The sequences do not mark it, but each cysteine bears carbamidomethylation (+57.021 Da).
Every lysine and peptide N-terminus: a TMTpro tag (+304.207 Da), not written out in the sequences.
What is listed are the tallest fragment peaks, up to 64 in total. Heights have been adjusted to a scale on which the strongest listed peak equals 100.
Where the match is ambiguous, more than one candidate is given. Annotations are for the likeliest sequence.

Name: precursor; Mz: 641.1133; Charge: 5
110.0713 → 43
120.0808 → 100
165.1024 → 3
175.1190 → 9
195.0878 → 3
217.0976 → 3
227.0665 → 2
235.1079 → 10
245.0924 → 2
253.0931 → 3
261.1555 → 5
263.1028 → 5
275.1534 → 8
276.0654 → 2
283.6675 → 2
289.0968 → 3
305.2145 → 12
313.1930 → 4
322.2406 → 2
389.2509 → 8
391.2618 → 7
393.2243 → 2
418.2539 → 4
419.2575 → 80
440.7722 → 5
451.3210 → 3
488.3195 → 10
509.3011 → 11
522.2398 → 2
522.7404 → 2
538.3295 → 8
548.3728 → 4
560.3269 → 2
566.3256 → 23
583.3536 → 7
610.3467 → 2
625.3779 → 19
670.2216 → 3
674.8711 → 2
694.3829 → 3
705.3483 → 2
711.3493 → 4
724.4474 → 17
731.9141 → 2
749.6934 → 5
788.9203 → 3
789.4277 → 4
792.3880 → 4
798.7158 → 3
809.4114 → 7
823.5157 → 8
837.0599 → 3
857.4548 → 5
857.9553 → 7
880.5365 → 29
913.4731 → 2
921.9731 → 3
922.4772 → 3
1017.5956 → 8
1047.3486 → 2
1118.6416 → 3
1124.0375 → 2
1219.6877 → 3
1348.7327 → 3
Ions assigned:
| m/z | ion |
|---|---|
| 110.0713 | imm(H) |
| 120.0808 | imm(F) |
| 175.1190 | y1 |
| 195.0878 | int HG |
| 235.1079 | int DF-CO |
| 253.0931 | int HD |
| 263.1028 | int DF |
| 276.0654 | int DC |
| 289.0968 | int CQ |
| 305.2145 | whole tag |
| 313.1930 | y5++ |
| 389.2509 | y3 |
| 391.2618 | a1 |
| 393.2243 | int HGVV |
| 419.2575 | b1 |
| 440.7722 | y8++ |
| 488.3195 | y4 |
| 509.3011 | y9++ |
| 538.3295 | a2 |
| 566.3256 | b2 |
| 610.3467 | y11++ |
| 625.3779 | y5 |
| 674.8711 | y12++ |
| 694.3829 | b3 |
| 724.4474 | y6 |
| 788.9203 | y14++ |
| 789.4277 | y14++ isotope |
| 792.3880 | b4-NH3 |
| 809.4114 | b4 |
| 823.5157 | y7 |
| 857.4548 | y15++ |
| 857.9553 | y15++ isotope |
| 880.5365 | y8 |
| 921.9731 | y16++ |
| 922.4772 | y16++ isotope |
| 1017.5956 | y9 |
| 1118.6416 | y10 |
| 1219.6877 | y11 |
| 1348.7327 | y12 |
Potential peptides:
* NFQDFDCQEHDIETTHGVVHVTIR (99%)
Molecular formula: C132[13C]7H210N38[15N]2O45S
Error: +1.0 ppm
Explained intensity: 86%
Protein: Protein NDRG3 (NDRG3, Q9UGV2)
Position in protein: 24-47

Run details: The biological material was derived from Homo sapiens. Experimental condition: strain: HEC-50B; material: cells; time: 12 days culture; extract: phosphopeptides (Fe-NTA enrichment); mixed conditions: wild type and MAPK14 knockout, 2D monolayer and 3D spheroid; fraction: 3. Digestion of the proteins employed trypsin. Mass spectrometer: Orbitrap Exploris 480. Fragmentation method: HCD.